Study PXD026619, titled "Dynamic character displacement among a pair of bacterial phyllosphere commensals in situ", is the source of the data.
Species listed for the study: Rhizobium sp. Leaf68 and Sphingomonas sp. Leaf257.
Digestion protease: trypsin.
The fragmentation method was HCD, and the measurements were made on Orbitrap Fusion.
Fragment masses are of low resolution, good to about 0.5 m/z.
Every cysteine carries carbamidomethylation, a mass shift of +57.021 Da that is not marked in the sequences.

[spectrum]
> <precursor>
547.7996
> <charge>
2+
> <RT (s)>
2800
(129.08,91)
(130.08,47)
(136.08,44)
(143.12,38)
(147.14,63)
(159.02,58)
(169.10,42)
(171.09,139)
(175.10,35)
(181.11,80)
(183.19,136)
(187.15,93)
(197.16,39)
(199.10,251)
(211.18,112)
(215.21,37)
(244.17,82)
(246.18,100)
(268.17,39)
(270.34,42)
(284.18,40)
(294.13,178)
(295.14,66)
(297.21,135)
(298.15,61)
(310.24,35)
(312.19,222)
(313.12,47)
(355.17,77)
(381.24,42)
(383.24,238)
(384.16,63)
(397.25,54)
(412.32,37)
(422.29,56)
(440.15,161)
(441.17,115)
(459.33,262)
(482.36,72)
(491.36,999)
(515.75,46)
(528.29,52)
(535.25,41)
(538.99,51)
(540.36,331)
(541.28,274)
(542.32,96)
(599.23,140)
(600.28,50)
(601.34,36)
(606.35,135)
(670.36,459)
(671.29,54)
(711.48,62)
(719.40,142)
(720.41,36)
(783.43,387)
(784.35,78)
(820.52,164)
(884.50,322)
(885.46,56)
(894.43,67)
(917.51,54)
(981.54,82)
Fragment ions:
  147.14 y1+
  310.24 y2+
  381.24 y3+
  528.29 y4+
  599.23 y5+
  670.36 y6+
  783.43 y7+
  884.50 y8+
  981.54 y9+
  491.36 y9++
  211.18 b2+
  312.19 b3+
  129.08 y1-H2O+
  294.13 b3-H2O+
  183.19 a2+
  284.18 a3+
  397.25 a4+
  538.99 prec-H2O++
  136.08 immonium Y
  600.28 y5+ iso1
  671.29 y6+ iso1
  784.35 y7+ iso1
  885.46 y8+ iso1
Match: IPTIAAM(+15.99)AYK, 99%
Modifications: oxidation on M7; Formula: C50H83N11O14S; Calculated monoisotopic mass: 1093.5842 Da; Mass error: +0.4 ppm; Intensity explained: 48%; Bond coverage: 9 of 9; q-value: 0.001; Observed mass: 1093.585 Da; Stretches of unproven order: none